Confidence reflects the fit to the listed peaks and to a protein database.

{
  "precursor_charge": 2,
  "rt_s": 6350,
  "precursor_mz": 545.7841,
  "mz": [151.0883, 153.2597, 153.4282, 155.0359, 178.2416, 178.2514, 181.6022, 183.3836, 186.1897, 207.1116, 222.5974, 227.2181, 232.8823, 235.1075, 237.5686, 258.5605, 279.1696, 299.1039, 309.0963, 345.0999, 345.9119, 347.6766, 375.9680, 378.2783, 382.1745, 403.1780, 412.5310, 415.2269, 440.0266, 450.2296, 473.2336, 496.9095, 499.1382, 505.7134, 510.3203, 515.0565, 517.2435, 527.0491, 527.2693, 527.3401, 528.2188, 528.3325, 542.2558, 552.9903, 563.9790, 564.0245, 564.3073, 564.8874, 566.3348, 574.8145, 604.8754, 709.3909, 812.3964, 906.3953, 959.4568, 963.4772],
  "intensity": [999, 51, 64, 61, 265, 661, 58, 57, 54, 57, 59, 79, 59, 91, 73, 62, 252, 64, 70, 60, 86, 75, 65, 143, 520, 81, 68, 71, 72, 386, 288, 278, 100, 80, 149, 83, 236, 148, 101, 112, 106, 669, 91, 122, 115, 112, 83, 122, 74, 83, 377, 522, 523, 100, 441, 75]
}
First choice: AYFYGPIFI
Assignment confidence: confident, 98%
Not ruled out: none found
Chemical formula: C58H75N9O12
Calculated monoisotopic mass: 1089.5535 Da
Precursor mass error: +0.1 ppm
Neutral mass: 1089.554 Da
Fragment ions: 279.1696 is y2; 709.3909 is y6; 235.1075 is b2; 382.1745 is b3; 812.3964 is b7; 959.4568 is b8; 207.1116 is a2

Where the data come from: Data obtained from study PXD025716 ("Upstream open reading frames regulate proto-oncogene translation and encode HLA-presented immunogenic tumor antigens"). The specimen is from Homo sapiens. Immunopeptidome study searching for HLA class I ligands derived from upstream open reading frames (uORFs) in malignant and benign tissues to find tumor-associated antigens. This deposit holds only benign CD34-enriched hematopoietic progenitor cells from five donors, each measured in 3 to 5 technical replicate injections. Experimental condition: material: CD34-enriched hematopoietic progenitor cells from mobilized blood; clinical group: benign (no hematological malignancy); extract: HLA class I peptides (W6/32 immunoaffinity); method: nano-LC-MS/MS, Orbitrap Fusion Lumos, CID, positive. Protease digestion: not performed. Fragmentation type: CID.